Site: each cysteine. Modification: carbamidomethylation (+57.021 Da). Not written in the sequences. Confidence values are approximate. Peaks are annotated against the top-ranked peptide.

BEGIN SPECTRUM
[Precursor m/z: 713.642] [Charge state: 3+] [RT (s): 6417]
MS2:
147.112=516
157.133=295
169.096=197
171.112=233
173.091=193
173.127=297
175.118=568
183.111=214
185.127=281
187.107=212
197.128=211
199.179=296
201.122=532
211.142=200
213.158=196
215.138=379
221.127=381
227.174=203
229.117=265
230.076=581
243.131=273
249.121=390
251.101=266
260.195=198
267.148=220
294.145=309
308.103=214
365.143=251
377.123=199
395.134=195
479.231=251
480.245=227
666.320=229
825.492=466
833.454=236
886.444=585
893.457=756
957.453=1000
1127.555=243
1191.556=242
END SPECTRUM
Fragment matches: y1 147.112; y2 294.145; y4 480.245; y5 666.320; y8 957.453; y8^2+ 479.231; y10 1191.556; b3 230.076; y8-64 893.457; y10-64 1127.555; int. FCS-18 377.123; int. FCS 395.134
Suggested sequence: GGDYTFFCSFPGHWSVM(+15.99)K, probability 90%
PTMs: oxidation on M17
Elemental formula: C99H131N23O27S2
Share of listed intensity explained: 37%
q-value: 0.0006
Order not shown by the fragments: G1-D3, Y4-C8, S9-F10, P11-H13, S15-V16

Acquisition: Digested with trypsin. Tandem mass spectra were obtained on Q Exactive Plus by means of HCD fragmentation.